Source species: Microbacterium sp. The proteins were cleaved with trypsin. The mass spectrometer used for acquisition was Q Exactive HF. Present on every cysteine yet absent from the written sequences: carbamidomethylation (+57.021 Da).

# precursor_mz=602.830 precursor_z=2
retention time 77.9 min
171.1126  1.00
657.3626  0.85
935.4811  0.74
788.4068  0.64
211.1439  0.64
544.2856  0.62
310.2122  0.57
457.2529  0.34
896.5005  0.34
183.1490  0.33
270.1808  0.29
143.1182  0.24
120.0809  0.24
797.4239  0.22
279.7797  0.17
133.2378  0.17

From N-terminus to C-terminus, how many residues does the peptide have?
11 residues.

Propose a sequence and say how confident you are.
VAVFMLSPQGR, confident

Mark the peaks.
- 120.0809: immonium F
- 143.1182: a2
- 171.1126: b2
- 270.1808: b3
- 457.2529: y4
- 544.2856: y5
- 657.3626: y6
- 788.4068: y7
- 935.4811: y8

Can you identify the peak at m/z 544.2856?
What appears at m/z 544.2856 is y5, namely the last 5 residues (SPQGR), charge 1+.

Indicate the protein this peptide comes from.
Threonine synthase (thrC, A0A4Y4B651, Microbacterium maritypicum), residues 156 to 166 (not unique: other genes encoding it, 1).

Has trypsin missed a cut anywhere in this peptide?
There are none.